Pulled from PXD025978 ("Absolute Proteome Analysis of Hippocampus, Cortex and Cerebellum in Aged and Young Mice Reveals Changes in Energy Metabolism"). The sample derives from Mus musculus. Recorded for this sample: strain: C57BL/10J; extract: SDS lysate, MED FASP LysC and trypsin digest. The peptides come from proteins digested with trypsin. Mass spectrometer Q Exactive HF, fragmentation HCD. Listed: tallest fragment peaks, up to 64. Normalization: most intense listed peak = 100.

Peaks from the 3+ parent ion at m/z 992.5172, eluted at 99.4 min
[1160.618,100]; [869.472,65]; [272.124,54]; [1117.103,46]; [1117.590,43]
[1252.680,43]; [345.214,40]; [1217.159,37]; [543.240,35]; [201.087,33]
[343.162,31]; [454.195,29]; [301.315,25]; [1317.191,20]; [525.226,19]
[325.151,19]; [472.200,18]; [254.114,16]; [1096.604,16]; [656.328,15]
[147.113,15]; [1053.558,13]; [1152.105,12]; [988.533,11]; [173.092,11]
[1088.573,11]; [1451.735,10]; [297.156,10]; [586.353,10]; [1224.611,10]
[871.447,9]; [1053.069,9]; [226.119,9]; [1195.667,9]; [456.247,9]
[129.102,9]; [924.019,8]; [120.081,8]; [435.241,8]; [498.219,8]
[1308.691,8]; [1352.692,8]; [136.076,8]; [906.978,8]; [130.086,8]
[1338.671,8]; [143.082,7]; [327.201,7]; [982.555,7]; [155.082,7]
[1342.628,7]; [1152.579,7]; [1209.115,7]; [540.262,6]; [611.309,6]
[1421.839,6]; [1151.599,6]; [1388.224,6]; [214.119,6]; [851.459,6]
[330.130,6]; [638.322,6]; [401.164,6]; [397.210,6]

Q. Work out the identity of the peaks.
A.
y1-H2O 129.10
y1-NH3 130.09
AA internal 143.08
y1 147.11
PG internal 155.08
a2 173.09
b2 201.09
VN internal 214.12
QP internal 226.12
b3-H2O 254.11
b3 272.12
b4-H2O 325.15
y3-H2O 327.20
AEE internal 330.13
b4 343.16
y3 345.21
LPGE internal 397.21
y8²⁺ 435.24
b5-H2O 454.20
y4-NH3 456.25
b5 472.20
b6-H2O 525.23
b6 543.24
y5 586.35
b7-H2O 638.32
b7 656.33
y8-H2O 851.46
y8 869.47
y17²⁺ 924.02
y9 982.56
y18²⁺ 988.53
y19²⁺ 1053.07
y20²⁺ 1088.57
y10 1096.60
y21²⁺ 1117.10
y22-H2O²⁺ 1151.60
y22-NH3²⁺ 1152.11
y22²⁺ 1160.62
y11 1195.67
y23²⁺ 1217.16
y24²⁺ 1252.68
y25-NH3²⁺ 1308.69
y25²⁺ 1317.19
b14 1342.63
y26²⁺ 1352.69
y27²⁺ 1388.22
y13 1421.84

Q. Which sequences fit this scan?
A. EAAAEAISGAEEGRPDLLVNLPGELQPTK
Match probability: 99%